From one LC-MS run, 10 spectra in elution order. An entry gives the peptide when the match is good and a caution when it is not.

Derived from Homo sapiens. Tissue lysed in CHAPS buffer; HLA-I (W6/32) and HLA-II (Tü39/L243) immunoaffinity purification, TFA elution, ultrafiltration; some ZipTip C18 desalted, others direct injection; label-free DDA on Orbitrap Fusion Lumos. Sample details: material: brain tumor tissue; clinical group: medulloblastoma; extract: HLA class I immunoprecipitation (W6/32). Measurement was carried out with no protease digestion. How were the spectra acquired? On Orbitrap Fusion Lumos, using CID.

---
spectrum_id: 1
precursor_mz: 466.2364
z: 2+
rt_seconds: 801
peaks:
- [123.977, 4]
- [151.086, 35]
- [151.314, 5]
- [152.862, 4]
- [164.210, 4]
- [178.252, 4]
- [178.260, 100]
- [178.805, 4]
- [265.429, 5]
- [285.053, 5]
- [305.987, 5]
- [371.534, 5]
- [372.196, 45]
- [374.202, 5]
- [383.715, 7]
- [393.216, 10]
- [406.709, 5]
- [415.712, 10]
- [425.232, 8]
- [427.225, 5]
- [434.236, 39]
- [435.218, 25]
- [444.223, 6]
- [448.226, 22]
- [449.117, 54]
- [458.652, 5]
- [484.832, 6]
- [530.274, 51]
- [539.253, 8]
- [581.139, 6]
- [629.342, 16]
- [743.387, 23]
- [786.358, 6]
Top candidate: TSNVHM[Oxidation]VK
How sure: 0.95
Competing matches: nothing close
Mods: oxidation on M6
Share of listed intensity explained: 39%
Neutral mass: 930.458 Da
Ion assignments: 393.216 (y3 +M[Oxidation]VK); 530.274 (y4 +H); 629.342 (y5 +V); 743.387 (y6 +N); 372.196 (y6++); 415.712 (y7++ +S); 539.253 (b5); 383.715 (y7-CH4SO++); 406.709 (y7-H2O++); 434.236 (p-CH4SO++)

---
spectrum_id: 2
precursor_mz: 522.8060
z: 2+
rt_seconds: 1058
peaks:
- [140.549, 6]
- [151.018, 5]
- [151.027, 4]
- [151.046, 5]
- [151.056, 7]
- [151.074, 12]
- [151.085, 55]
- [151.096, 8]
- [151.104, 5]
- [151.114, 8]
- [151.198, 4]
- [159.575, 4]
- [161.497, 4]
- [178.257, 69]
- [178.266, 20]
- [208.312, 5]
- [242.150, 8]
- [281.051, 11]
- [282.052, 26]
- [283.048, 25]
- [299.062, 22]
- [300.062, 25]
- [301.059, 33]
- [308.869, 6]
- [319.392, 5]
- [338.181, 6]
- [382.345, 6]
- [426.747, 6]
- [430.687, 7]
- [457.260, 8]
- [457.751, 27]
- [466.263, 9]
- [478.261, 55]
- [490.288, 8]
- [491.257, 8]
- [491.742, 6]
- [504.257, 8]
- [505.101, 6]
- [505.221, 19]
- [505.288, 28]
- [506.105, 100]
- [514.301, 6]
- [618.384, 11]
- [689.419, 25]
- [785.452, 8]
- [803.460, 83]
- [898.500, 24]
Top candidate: IQNAKTLEK
How sure: 0.95
Competing matches: nothing close
Mods: none
Share of listed intensity explained: 26%
Neutral mass: 1043.597 Da
Ion assignments: 490.288 (y4); 618.384 (y5 +K); 689.419 (y6 +A); 803.460 (y7 +N); 466.263 (y8++ +Q); 242.150 (b2 +IQ); 898.500 (b8); 785.452 (y7-H2O); 457.260 (y8-H2O++); 457.751 (y8-NH3++); 338.181 (b3-H2O)

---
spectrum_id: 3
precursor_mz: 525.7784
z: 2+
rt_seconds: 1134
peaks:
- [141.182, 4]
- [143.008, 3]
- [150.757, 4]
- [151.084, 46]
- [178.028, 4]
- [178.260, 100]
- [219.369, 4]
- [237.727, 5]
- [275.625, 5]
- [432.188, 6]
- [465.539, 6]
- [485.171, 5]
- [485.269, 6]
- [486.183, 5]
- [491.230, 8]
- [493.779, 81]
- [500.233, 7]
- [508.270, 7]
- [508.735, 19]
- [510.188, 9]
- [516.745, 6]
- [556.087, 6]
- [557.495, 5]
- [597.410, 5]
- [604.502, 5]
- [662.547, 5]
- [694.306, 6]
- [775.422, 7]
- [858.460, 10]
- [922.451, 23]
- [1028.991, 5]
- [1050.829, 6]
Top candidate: no peptide assigned
Neutral mass: 1049.542 Da

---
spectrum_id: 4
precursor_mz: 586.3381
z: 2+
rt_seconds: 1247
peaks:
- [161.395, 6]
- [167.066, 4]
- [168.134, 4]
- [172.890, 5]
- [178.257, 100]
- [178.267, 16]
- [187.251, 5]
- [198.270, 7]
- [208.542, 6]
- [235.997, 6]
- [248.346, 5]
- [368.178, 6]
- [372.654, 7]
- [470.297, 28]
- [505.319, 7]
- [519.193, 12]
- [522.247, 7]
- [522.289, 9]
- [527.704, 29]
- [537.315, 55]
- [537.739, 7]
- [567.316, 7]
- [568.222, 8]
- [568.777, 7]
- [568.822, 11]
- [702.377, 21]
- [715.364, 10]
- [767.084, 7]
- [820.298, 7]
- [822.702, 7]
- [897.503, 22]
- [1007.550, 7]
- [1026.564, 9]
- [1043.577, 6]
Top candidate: unassigned
Neutral mass: 1170.662 Da

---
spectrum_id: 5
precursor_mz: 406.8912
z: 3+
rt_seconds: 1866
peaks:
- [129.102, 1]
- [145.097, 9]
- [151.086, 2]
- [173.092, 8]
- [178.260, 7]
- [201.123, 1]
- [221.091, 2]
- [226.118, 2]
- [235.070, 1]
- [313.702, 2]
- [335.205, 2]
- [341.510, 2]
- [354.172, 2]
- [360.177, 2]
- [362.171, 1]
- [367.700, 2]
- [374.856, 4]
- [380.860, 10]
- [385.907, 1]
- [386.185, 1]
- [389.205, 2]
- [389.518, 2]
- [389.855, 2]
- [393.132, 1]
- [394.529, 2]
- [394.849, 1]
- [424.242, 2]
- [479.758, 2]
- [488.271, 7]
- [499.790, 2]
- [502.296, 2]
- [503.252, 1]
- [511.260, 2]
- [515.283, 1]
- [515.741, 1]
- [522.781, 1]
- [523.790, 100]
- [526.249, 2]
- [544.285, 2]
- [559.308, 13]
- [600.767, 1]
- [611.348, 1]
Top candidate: no peptide assigned
Neutral mass: 1217.652 Da

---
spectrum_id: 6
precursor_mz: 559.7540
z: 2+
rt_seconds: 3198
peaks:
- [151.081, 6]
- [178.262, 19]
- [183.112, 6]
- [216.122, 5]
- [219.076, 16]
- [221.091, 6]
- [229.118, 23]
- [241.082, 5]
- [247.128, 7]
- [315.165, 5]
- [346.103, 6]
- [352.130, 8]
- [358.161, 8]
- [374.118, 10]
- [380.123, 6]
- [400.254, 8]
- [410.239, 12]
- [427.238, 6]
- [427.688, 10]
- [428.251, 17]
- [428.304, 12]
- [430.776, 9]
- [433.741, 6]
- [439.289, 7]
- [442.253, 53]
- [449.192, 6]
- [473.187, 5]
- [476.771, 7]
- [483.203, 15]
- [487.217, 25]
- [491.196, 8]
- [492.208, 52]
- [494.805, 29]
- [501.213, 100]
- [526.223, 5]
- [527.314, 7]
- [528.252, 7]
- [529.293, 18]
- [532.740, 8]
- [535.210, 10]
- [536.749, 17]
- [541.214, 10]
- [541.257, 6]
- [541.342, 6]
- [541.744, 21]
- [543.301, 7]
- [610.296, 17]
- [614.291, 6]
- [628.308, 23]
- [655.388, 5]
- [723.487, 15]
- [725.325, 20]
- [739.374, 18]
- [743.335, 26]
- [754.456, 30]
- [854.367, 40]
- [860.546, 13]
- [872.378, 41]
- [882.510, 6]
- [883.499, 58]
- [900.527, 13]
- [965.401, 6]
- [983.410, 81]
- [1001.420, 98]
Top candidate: ETHFLDEEV
How sure: 0.60
Competing matches: HVYEVDEEV, probability 0.25
Neutral mass: 1117.493 Da
Ion assignments for the first candidate: 247.128 (y2 +EV); 491.196 (y4 +DE); 628.308 (b5); 743.335 (b6 +D); 872.378 (b7 +E); 1001.420 (b8 +E); 501.213 (b8++); 229.118 (y2-H2O); 358.161 (y3-H2O); 473.187 (y4-H2O); 610.296 (b5-H2O); 725.325 (b6-H2O); 854.367 (b7-H2O); 427.688 (b7-H2O++); 983.410 (b8-H2O); 492.208 (b8-H2O++); 374.118 (int(DEE))

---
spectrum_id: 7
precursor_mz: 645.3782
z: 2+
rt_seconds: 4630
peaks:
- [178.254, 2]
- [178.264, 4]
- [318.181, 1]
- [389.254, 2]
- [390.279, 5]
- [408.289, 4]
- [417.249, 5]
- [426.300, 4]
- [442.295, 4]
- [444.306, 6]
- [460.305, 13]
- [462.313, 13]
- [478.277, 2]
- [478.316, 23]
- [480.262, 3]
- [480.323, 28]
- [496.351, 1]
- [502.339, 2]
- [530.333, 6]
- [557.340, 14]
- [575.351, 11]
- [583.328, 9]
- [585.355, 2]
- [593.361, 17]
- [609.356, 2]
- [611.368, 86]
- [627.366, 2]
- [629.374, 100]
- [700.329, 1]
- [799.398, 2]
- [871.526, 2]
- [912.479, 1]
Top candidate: unassigned
Neutral mass: 1288.742 Da

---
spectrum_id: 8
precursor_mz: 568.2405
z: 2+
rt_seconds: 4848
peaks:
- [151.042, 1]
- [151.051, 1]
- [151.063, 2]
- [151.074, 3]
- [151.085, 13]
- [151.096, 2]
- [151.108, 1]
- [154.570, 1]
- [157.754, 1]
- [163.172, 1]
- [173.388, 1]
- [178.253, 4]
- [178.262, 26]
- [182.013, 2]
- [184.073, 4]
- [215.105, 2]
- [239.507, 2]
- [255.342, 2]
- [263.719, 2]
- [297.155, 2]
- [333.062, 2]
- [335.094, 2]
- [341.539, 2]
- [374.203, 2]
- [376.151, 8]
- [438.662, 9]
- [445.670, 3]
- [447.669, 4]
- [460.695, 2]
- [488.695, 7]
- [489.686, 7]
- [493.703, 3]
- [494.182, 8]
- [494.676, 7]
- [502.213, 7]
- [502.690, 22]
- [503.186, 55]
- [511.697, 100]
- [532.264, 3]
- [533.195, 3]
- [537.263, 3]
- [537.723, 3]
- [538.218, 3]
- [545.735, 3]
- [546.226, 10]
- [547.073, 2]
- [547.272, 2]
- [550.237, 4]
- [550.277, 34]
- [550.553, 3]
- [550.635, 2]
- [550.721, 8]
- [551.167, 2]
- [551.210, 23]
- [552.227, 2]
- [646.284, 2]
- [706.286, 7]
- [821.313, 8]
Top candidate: not identified
Neutral mass: 1134.466 Da

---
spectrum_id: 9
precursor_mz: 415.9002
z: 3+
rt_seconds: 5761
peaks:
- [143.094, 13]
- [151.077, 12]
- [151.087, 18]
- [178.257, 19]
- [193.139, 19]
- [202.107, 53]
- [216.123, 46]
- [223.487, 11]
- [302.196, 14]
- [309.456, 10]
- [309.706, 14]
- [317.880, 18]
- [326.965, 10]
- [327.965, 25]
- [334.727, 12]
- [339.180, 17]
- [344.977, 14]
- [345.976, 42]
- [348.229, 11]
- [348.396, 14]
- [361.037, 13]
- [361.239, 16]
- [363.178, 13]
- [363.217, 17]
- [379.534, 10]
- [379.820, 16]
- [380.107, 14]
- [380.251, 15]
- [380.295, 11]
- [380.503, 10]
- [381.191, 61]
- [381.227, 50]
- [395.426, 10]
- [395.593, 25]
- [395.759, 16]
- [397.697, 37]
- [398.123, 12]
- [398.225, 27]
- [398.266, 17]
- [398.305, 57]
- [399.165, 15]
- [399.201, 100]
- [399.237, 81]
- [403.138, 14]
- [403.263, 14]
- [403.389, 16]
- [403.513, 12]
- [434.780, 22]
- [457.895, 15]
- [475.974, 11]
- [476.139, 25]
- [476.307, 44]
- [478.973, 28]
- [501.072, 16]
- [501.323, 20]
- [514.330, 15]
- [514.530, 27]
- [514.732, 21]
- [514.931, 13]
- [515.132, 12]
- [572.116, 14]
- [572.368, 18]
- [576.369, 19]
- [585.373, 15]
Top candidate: unidentified
Neutral mass: 1244.679 Da

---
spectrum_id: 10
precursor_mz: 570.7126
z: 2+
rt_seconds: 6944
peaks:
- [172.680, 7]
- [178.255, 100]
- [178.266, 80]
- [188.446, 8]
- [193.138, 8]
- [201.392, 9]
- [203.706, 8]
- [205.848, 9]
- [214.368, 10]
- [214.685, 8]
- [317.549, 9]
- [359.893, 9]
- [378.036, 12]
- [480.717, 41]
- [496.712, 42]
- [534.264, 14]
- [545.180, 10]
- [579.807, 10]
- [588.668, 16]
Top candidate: none found
Neutral mass: 1139.411 Da